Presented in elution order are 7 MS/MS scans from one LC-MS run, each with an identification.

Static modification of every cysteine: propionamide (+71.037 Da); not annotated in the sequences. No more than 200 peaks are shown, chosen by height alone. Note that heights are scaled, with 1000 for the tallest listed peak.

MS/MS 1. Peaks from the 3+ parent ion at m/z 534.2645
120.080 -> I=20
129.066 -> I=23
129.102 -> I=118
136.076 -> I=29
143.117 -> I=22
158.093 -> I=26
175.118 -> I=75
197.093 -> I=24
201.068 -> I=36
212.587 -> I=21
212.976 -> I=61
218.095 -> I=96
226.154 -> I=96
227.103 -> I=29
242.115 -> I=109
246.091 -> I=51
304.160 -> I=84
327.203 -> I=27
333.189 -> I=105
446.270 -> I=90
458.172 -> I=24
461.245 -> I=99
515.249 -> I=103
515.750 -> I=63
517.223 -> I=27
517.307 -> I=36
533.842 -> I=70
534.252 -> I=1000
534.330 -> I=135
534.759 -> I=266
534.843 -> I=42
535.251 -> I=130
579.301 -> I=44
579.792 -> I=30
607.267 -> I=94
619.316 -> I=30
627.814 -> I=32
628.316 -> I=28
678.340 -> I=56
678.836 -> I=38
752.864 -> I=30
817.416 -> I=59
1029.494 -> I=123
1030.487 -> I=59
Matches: {"ACTPKPN[Deamidated]GENAISAR": "98%"}
Fragment annotation:
* 158.093 = y1-NH3
* 175.118 = y1
* 218.095 = a2
* 226.154 = internal-PK
* 246.091 = b2
* 327.203 = internal-TPK
* 333.189 = y3
* 446.270 = y4
* 515.249 = y10^2+
* 515.750 = y10^2+ 13C
* 517.307 = y5
* 579.301 = y11^2+
* 619.316 = y12-NH3^2+
* 627.814 = y12^2+
* 628.316 = y12^2+ 13C
* 678.340 = y13^2+
* 678.836 = y13^2+ 13C
* 817.416 = y8
* 1029.494 = y10

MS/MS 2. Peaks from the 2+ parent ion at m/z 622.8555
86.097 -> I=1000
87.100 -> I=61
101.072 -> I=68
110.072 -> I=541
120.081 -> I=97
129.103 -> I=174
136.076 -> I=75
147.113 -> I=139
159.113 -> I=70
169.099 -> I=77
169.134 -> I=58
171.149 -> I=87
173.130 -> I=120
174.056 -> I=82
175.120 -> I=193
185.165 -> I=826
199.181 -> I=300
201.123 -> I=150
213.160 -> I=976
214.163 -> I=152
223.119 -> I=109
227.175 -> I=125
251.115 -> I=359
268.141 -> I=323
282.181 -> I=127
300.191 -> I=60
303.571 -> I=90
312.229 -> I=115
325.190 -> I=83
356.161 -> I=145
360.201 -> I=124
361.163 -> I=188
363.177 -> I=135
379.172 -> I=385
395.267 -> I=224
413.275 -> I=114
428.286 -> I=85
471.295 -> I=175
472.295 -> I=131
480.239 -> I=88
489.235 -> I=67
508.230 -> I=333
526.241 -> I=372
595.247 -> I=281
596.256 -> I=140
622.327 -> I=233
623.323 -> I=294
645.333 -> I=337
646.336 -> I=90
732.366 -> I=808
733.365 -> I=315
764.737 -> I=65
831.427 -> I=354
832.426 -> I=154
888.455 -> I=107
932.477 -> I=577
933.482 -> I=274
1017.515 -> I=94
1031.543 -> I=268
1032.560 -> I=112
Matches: {"VLVTVSGVEGGAR as its M+1 isotope": "99%"}
Fragment annotation:
* 86.097 = Imm-L/I
* 87.100 = Imm-L/I 13C
* 173.130 = internal-VT-CO
* 175.120 = y1
* 185.165 = a2
* 201.123 = internal-VT
* 213.160 = b2
* 214.163 = b2 13C
* 282.181 = internal-VTV-H2O
* 300.191 = internal-VTV
* 312.229 = b3
* 360.201 = y4
* 395.267 = b4-H2O
* 413.275 = b4
* 489.235 = y5
* 645.333 = y7
* 646.336 = y7 13C
* 732.366 = y8
* 733.365 = y8 13C
* 831.427 = y9
* 832.426 = y9 13C
* 932.477 = y10
* 933.482 = y10 13C
* 1031.543 = y11

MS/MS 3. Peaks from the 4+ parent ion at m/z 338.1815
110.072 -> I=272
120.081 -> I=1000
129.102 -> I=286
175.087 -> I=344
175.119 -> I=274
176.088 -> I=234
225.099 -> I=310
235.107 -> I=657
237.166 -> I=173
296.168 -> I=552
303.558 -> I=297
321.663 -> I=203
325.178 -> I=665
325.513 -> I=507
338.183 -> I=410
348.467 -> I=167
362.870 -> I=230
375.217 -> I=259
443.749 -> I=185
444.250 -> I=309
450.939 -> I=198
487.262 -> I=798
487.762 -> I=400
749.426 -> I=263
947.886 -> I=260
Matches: {"DFISHFEGLKR as its M+1 isotope": "99%"}
Fragment annotation:
* 110.072 = Imm-H
* 120.081 = Imm-F
* 175.119 = y1
* 225.099 = internal-SH
* 235.107 = a2
* 237.166 = y4^2+
* 296.168 = y7^3+
* 325.178 = y8^3+
* 325.513 = y8^3+ 13C
* 338.183 = internal-ISH
* 362.870 = y9^3+
* 375.217 = y6^2+
* 443.749 = y7^2+
* 444.250 = y7^2+ 13C
* 487.262 = y8^2+
* 487.762 = y8^2+ 13C
* 749.426 = y6

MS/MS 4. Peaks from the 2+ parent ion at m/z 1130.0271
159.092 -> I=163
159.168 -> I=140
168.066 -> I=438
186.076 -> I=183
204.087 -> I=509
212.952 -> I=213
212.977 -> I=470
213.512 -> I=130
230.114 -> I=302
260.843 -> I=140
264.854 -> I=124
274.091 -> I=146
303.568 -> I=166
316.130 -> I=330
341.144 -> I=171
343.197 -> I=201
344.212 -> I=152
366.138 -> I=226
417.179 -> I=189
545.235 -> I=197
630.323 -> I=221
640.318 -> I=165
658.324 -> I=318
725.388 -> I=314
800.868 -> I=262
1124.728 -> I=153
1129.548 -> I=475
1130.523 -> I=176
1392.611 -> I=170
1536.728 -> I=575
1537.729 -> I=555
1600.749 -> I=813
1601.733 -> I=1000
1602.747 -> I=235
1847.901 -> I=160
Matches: {"WETQLPECGGM[Oxidation]LTGTYGSIK as its M+1 isotope": "90%"}
Fragment annotation:
* 159.092 = Imm-W
* 316.130 = b2
* 343.197 = internal-TQL
* 417.179 = b3
* 545.235 = b4
* 640.318 = b5-H2O
* 658.324 = b5
* 725.388 = y7
* 800.868 = y15^2+
* 1600.749 = y15

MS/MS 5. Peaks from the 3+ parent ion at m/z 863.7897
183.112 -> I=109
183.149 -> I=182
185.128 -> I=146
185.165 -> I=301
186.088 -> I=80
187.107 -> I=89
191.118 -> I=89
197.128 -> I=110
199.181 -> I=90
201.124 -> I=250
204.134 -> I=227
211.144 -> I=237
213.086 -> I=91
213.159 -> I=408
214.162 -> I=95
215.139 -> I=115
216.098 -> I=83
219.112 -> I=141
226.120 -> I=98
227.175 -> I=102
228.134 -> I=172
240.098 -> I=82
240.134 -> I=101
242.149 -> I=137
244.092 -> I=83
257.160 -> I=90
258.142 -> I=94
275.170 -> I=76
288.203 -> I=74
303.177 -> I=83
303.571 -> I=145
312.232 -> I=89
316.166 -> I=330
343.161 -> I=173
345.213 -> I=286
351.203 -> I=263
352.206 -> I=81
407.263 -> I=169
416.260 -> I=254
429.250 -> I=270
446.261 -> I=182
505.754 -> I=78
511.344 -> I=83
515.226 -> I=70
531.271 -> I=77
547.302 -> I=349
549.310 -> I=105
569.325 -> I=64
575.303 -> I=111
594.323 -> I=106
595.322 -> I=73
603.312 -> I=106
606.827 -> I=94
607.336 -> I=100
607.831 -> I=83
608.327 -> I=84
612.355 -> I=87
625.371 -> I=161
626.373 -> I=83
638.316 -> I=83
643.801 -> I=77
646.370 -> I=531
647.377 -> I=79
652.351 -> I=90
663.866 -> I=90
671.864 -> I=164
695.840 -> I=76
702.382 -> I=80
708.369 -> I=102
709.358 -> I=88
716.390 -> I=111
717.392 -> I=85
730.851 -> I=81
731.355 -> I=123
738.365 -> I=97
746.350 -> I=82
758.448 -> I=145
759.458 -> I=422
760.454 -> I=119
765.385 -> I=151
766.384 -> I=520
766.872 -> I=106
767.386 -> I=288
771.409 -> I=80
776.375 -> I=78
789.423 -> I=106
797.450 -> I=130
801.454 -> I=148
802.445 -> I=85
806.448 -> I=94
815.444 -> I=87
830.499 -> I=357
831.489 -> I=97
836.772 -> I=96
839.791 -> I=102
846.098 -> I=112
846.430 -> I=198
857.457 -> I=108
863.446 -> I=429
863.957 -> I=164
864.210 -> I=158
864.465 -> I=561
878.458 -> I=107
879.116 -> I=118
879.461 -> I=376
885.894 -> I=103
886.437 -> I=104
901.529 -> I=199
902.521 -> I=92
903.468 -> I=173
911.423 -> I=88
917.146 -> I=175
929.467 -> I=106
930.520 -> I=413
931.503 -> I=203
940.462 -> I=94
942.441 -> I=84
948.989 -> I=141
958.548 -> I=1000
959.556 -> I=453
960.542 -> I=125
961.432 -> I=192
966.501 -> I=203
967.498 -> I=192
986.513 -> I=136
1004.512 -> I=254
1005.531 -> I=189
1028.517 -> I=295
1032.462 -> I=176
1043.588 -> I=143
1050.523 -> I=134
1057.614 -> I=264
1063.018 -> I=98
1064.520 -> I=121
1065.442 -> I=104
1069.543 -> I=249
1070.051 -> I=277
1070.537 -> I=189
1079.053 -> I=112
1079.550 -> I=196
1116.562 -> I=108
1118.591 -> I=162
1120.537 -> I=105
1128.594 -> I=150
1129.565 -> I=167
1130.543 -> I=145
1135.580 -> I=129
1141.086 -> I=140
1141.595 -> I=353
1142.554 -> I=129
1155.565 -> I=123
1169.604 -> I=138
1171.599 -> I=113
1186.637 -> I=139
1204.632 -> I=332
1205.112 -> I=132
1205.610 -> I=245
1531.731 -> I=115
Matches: {"AFPLPVSYGQDVDAAVGAALVMLQR as its M+1 isotope": "90%", "AFPLPVSYGQ[Deamidated]DVDAAVGAALVMLQR": "10%"}
Fragment annotation, assuming the first:
* 191.118 = a2
* 219.112 = b2
* 228.134 = internal-AVG
* 242.149 = internal-AAV
* 303.177 = y2
* 316.166 = b3
* 343.161 = internal-QDV
* 407.263 = internal-PLPV
* 416.260 = y3
* 429.250 = b4
* 547.302 = y4
* 625.371 = b6
* 626.373 = b6 13C
* 646.370 = y5
* 647.377 = y5 13C
* 759.458 = y6
* 760.454 = y6 13C
* 830.499 = y7
* 857.457 = y17^2+
* 901.529 = y8
* 958.548 = y9
* 959.556 = y9 13C
* 1057.614 = y10
* 1128.594 = y22-NH3^2+
* 1531.731 = b15

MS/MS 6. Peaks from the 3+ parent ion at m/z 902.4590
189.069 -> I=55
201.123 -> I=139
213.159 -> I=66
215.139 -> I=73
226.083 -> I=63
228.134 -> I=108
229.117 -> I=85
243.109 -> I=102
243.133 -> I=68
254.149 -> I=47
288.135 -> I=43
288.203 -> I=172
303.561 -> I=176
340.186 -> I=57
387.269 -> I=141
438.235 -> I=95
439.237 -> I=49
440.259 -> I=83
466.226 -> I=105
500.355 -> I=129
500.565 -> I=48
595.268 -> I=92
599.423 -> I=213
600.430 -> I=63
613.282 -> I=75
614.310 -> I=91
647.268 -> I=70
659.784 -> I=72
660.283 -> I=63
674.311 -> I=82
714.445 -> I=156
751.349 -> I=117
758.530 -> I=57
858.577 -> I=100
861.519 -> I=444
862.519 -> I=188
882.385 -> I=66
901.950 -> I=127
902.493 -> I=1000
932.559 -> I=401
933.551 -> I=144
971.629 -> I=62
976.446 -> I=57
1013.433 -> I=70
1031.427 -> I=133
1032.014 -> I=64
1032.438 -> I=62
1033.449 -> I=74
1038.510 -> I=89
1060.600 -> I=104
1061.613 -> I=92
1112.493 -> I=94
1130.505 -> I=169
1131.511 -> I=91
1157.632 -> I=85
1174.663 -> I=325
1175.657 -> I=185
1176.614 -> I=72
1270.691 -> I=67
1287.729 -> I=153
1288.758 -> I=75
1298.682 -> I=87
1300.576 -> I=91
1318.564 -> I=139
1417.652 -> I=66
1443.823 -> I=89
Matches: {"ESGPLESEAMVMGVLNQAFDVLVLR as its M+1 isotope": "99%"}
Fragment annotation:
* 189.069 = internal-MG
* 213.159 = internal-VL
* 215.139 = internal-LE-CO
* 228.134 = internal-LN
* 243.109 = internal-NQ
* 243.133 = internal-LE
* 288.135 = internal-VMG
* 288.203 = y2
* 340.186 = internal-PLE
* 387.269 = y3
* 466.226 = b5-H2O
* 500.355 = y4
* 595.268 = b6-H2O
* 599.423 = y5
* 600.430 = y5 13C
* 613.282 = b6
* 714.445 = y6
* 861.519 = y7
* 862.519 = y7 13C
* 882.385 = b9-H2O
* 932.559 = y8
* 1013.433 = b10-H2O
* 1031.427 = b10
* 1032.438 = b10 13C
* 1033.449 = b10 13C2
* 1060.600 = y9
* 1112.493 = b11-H2O
* 1130.505 = b11
* 1131.511 = b11 13C
* 1157.632 = y10-NH3
* 1174.663 = y10
* 1175.657 = y10 13C
* 1270.691 = y11-NH3
* 1287.729 = y11
* 1300.576 = b13-H2O
* 1318.564 = b13
* 1417.652 = b14
* 1443.823 = y13

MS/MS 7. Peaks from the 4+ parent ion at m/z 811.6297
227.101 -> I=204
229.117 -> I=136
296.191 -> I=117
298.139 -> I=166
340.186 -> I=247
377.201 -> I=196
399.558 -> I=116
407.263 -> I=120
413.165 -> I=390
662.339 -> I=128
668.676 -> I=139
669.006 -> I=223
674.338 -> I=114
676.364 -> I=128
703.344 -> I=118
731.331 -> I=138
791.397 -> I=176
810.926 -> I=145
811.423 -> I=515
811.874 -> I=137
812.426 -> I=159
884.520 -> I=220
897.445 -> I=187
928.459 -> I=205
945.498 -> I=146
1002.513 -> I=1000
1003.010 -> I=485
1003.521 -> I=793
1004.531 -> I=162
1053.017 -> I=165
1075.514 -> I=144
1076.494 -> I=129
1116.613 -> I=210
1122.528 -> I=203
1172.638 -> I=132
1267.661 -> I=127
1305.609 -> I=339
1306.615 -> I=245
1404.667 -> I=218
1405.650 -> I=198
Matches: {"SMPEADFSSWTPLEFLVETFHDWITEK as its M+1 isotope": "90%"}
Fragment annotation:
* 227.101 = internal-PE
* 229.117 = internal-VE
* 298.139 = internal-PEA
* 340.186 = internal-PLE
* 377.201 = y3
* 413.165 = internal-PEAD
* 668.676 = y16^3+
* 669.006 = y16^3+ 13C
* 676.364 = y5
* 791.397 = y6
* 897.445 = y14^2+
* 928.459 = y7
* 1002.513 = y16^2+
* 1003.010 = y16^2+ 13C
* 1053.017 = y17^2+
* 1075.514 = y8
* 1305.609 = y10
* 1306.615 = y10 13C
* 1404.667 = y11

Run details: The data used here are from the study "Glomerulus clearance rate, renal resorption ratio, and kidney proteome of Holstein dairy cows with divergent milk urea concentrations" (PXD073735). The biological source of the sample is Bos taurus. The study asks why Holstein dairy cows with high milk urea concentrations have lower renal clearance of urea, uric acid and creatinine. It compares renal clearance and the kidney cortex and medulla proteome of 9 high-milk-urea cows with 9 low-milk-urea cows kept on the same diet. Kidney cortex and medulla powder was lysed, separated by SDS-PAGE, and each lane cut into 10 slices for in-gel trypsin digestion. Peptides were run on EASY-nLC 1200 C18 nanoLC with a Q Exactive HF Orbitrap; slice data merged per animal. Recorded for this sample: strain: German Holstein; material: kidney cortex and medulla; medium: total mixed ration, 15% crude protein. enzyme=trypsin. Instrument used: Q Exactive HF.